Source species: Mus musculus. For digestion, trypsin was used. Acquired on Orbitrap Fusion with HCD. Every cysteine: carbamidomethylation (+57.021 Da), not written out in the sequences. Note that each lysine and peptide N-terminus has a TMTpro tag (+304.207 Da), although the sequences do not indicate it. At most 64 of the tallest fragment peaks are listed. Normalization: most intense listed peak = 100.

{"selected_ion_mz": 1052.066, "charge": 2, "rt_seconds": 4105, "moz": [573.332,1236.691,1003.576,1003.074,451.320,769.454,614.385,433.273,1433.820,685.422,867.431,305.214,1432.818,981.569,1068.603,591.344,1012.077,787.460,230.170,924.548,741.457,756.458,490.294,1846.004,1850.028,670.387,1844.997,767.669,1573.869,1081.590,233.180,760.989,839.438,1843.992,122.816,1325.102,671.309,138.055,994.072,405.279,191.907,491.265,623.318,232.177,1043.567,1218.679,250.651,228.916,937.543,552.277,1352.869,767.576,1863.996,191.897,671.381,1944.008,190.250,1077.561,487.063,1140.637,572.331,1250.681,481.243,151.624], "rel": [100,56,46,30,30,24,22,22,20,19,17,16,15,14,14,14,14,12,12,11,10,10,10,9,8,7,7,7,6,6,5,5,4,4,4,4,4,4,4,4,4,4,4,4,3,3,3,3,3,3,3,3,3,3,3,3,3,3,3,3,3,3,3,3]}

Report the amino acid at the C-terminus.
It is lysine (K).

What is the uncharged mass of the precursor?
Evaluating 2 × (m/z − 1.00728) gives 2102.117 Da.

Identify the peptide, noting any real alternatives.
QGT[+79.9663]PVPASGPAAAYK
Match confidence: firm, 99%
Other candidates: none

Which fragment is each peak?
cleaved tag 305.214
a1 405.279
b1 433.273
y1 451.320
internal PASGPA 481.243
b2 490.294
b3-H3PO4 573.332
y2 614.385
b4-H3PO4 670.387
b3 671.309
y3 685.422
y4 756.458
b5-H3PO4 769.454
a5 839.438
b5 867.431
y6 924.548
b7-H3PO4 937.543
y7 981.569
precursor-H3PO4 2+ 1003.074
precursor-H3PO4 2+ M+1 1003.576
y8 1068.603
b9-H3PO4 1081.590
y10-H2O 1218.679
y10 1236.691
y12 1432.818
y12 M+1 1433.820

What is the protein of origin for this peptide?
Voltage-dependent R-type calcium channel subunit alpha-1E (Cacna1e, Q61290), residues 27 to 41.